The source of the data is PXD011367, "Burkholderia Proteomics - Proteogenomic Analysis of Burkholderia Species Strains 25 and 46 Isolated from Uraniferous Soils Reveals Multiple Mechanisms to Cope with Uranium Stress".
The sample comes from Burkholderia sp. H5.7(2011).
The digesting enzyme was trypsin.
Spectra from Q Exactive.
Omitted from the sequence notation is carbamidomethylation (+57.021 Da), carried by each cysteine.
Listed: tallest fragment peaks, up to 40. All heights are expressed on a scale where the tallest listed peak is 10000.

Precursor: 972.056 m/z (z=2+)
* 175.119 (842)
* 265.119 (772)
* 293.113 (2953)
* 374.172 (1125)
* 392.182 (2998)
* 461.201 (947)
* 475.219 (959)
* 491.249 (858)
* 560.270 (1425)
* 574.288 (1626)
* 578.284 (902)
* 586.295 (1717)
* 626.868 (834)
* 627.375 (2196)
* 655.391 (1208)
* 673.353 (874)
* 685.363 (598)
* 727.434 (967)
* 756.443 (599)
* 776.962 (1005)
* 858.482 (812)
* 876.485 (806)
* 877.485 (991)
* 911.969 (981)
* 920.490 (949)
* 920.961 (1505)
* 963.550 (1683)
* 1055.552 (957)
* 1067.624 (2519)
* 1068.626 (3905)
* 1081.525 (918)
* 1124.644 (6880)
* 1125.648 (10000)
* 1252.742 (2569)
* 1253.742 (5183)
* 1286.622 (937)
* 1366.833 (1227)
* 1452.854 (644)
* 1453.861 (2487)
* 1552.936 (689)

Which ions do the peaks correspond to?
175.119: y1
655.391: y7
756.443: y8
1067.624: y11
1124.644: y12
1252.742: y13
626.868: y13^2+
1452.854: y15
293.113: b2
392.182: b3
491.249: b4
578.284: b5
876.485: b8
374.172: b3-H2O
560.270: b5-H2O
673.353: b6-H2O
858.482: b8-H2O
265.119: a2
963.550: parent-NH3^2+

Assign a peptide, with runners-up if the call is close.
EYVVSIKGPLTTPVGGGIR, probability 0.99

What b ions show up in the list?
b2, b3, b4, b5 and b8.

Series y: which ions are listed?
y1, y7, y8, y11, y12, y13 and y15.